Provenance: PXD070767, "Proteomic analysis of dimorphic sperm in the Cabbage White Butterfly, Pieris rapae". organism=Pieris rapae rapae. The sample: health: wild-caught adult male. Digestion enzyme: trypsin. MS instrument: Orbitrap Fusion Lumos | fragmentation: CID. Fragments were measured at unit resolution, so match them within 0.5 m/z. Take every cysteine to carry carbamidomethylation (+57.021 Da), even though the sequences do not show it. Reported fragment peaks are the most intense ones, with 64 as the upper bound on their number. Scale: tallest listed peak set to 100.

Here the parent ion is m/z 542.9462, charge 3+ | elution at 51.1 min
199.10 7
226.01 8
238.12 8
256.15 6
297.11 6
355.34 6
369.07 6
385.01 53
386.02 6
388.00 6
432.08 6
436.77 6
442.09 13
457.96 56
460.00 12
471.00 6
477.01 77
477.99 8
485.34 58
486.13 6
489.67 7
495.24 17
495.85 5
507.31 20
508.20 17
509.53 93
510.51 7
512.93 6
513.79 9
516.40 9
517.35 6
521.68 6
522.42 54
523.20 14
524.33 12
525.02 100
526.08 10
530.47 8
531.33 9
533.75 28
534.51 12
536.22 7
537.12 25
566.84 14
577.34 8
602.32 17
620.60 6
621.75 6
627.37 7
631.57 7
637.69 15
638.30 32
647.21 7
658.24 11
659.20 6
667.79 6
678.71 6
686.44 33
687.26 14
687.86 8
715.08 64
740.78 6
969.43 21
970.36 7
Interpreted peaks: 525.02 -> y(4) | 638.30 -> y(5) | 436.77 -> y(7)^2 | 969.43 -> y(8) | 485.34 -> y(8)^2 | 566.84 -> y(9)^2 | 602.32 -> y(10)^2 | 637.69 -> y(11)^2 | 686.44 -> y(12)^2 | 457.96 -> y(12)^3 | 715.08 -> y(13)^2 | 477.01 -> y(13)^3 | 509.53 -> y(14)^3 | 199.10 -> b(2) | 256.15 -> b(3) | 658.24 -> b(7) | 740.78 -> b(14)^2 | 507.31 -> y(4)-H2O | 238.12 -> b(3)-H2O | 495.24 -> b(6) or b(10)^2 | 537.12 -> prec-H2O^3 | 526.08 -> y(4) iso1 | 659.20 -> b(7) iso1 | 970.36 -> y(8) iso1
Possible identities:
* TPGPAAYPPHLYNTK (very strong, 99%)
Modified residues: none
Chemical formula: C76H111N19O21
Precursor mass error: -2.1 ppm
Explained intensity: 62%
Bonds covered: 11 of 14
Order taken from the database: P9-H10, Y12-T14